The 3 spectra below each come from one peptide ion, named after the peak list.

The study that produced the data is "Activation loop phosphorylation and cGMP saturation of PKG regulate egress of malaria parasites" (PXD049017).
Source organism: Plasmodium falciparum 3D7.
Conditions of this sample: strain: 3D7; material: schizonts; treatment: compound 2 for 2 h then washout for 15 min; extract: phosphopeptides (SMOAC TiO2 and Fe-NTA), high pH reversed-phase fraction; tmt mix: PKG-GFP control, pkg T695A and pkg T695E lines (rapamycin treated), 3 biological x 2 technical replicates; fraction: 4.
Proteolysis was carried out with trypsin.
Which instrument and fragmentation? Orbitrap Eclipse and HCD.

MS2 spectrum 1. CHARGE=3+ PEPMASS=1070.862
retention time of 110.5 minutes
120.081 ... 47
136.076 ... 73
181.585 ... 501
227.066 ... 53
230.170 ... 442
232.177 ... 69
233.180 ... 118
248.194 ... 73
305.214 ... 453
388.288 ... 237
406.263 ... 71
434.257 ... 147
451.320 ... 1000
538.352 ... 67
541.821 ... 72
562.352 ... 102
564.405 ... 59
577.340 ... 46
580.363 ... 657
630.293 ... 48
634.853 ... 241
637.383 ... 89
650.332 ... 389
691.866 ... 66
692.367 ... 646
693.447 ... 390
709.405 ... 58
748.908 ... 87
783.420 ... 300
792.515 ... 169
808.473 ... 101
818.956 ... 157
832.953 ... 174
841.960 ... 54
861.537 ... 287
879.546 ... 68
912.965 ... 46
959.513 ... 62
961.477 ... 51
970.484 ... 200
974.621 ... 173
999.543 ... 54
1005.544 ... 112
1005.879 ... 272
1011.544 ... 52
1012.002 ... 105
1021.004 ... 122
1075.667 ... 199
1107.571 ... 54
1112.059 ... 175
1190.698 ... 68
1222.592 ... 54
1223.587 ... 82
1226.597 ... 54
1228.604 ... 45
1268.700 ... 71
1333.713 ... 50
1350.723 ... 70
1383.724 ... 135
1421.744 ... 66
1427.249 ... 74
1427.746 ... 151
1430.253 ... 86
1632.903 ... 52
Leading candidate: [+304.2071]-ETDK[+304.2071]ADDIS[+79.9663]VC[+57.0215]DTIS[+79.9663]VIEK[+304.2071]
Estimated probability: 99%
Other possibilities: none
Annotation: 451.320 = y1 | 580.363 = y2 | 693.447 = y3 | 792.515 = y4 | 959.513 = y5 | 434.257 = b1 | 650.332 = b3 | 541.821 = b4++ | 577.340 = b5++ | 1268.700 = b6 | 634.853 = b6++ | 1383.724 = b7 | 692.367 = b7++ | 748.908 = b8++ | 562.352 = y2-H2O | 861.537 = y5-H3PO4 | 974.621 = y6-H3PO4 | 1075.667 = y7-H3PO4 | 1190.698 = y8-H3PO4 | 1350.723 = y9-H3PO4 | 783.420 = b9-H3PO4++ | 832.953 = b10-H3PO4++ | 912.965 = b11-H3PO4++ | 970.484 = b12-H3PO4++ | 1021.004 = b13-H3PO4++ | 406.263 = a1 | 305.214 = cleaved tag

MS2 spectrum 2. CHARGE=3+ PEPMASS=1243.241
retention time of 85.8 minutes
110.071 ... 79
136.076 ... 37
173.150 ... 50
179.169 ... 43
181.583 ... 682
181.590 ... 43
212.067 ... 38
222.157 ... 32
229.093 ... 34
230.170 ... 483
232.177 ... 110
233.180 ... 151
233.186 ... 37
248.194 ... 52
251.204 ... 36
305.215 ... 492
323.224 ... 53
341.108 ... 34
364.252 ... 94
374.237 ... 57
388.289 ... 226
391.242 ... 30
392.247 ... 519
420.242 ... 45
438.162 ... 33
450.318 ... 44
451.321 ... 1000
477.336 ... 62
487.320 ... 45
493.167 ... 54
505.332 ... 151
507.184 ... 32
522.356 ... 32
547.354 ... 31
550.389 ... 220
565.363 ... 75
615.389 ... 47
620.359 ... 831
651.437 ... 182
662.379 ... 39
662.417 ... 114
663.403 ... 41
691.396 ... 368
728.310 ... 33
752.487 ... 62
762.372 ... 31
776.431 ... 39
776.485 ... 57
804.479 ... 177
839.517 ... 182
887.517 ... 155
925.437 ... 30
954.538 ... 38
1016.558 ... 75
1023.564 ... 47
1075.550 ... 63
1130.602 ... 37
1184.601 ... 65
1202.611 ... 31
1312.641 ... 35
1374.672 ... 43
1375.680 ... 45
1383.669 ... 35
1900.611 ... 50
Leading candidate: [+304.2071]-SIDALT[+79.9663]ENENNK[+304.2071]NDAEC[+57.0215]S[+79.9663]DSTTVK[+304.2071]
Estimated probability: 99%
Other possibilities: none
Annotation: 451.321 = y1 | 550.389 = y2 | 651.437 = y3 | 752.487 = y4 | 839.517 = y5 | 954.538 = y6 | 392.247 = b1 | 505.332 = b2 | 620.359 = b3 | 691.396 = b4 | 804.479 = b5 | 1023.564 = y7-H3PO4 | 1312.641 = y9-H3PO4 | 1383.669 = y10-H3PO4 | 487.320 = b2-H2O | 887.517 = b6-H3PO4 | 1016.558 = b7-H3PO4 | 1130.602 = b8-H3PO4 | 364.252 = a1 | 477.336 = a2 | 663.403 = a4 | 776.485 = a5 | 229.093 = int NN | 547.354 = int NK[+304.2071] | 662.379 = int K[+304.2071]ND | 305.215 = cleaved tag

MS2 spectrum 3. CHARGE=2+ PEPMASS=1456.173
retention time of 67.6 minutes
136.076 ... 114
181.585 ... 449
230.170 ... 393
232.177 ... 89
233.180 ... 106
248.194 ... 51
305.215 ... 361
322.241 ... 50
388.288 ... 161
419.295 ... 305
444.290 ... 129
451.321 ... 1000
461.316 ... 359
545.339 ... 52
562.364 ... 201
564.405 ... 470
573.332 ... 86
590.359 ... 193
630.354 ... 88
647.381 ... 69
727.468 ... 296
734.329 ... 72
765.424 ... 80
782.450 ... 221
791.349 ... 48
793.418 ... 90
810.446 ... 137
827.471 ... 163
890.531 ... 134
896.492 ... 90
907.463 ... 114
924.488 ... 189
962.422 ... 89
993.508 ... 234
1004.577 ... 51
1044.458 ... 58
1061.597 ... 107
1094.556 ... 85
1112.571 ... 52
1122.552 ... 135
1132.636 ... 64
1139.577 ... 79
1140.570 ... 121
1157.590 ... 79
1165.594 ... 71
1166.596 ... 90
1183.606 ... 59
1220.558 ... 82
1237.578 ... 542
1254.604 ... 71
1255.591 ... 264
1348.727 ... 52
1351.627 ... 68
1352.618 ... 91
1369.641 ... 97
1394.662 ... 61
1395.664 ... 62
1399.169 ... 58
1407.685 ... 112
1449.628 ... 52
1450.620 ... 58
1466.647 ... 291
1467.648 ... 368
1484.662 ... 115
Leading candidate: [+304.2071]-REGYNSEDNDNT[+79.9663]AGNYYLK[+304.2071]
Estimated probability: 99%
Other possibilities: none
Annotation: 451.321 = y1 | 564.405 = y2 | 727.468 = y3 | 890.531 = y4 | 1004.577 = y5 | 1061.597 = y6 | 1132.636 = y7 | 461.316 = b1 | 590.359 = b2 | 647.381 = b3 | 810.446 = b4 | 924.488 = b5 | 1140.570 = b7 | 1255.591 = b8 | 1369.641 = b9 | 1484.662 = b10 | 573.332 = b2-NH3 | 630.354 = b3-NH3 | 793.418 = b4-NH3 | 907.463 = b5-NH3 | 993.508 = b6-H2O | 1122.552 = b7-H2O | 1237.578 = b8-H2O | 1351.627 = b9-H2O | 1352.618 = b9-NH3 | 1466.647 = b10-H2O | 791.349 = b11-NH3++ | 962.422 = b15-H3PO4++ | 562.364 = a2 | 782.450 = a4 | 896.492 = a5 | 1112.571 = a7 | 136.076 = Imm-Y | 305.215 = cleaved tag | 1467.648 = b10-H2O M+1